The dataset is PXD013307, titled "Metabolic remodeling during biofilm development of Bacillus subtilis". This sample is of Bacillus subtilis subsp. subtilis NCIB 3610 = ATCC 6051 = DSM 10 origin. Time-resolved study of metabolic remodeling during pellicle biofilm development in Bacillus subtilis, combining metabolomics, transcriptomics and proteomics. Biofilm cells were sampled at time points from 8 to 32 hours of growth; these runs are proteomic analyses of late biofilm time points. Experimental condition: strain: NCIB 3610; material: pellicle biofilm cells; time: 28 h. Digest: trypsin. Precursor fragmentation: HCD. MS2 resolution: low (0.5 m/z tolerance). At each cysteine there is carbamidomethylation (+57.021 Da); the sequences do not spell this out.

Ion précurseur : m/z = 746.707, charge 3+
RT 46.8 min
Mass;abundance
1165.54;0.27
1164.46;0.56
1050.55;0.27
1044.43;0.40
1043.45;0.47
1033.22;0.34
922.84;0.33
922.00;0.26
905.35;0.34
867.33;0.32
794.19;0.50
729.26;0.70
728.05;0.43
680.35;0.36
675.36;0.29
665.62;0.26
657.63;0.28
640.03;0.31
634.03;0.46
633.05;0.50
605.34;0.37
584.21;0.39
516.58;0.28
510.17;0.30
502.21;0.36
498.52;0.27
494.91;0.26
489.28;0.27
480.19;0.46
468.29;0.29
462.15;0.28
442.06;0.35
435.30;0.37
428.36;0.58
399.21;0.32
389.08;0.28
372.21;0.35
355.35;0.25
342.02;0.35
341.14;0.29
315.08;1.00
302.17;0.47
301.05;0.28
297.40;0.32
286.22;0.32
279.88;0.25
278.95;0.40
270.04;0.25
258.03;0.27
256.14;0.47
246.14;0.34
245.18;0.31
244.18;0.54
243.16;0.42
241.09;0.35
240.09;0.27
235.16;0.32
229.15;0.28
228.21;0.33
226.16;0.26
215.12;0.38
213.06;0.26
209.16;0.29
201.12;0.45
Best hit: NAELVGVYDINQQNAESFVK
Reliability: 99%
PTMs: none
Calculated mass: 2237.0964 Da
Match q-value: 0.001
Protein match: Glucose-6-phosphate 3-dehydrogenase (ntdC, O07564)
Protein's organism: Bacillus subtilis
Order taken from the database: N1-E3, L4-G6, V7-I10, A15-E16, S17-F18, V19-K20
Ions assigned: 246.14 [y2], 480.19 [y4], 680.35 [y6], 341.14 [y6^2], 794.19 [y7], 1050.55 [y9], 1164.46 [y10], 315.08 [b3], 584.21 [b6], 510.17 [b5-NH3], 462.15 [y4-H2O or y8^2], 1165.54 [y10 13C]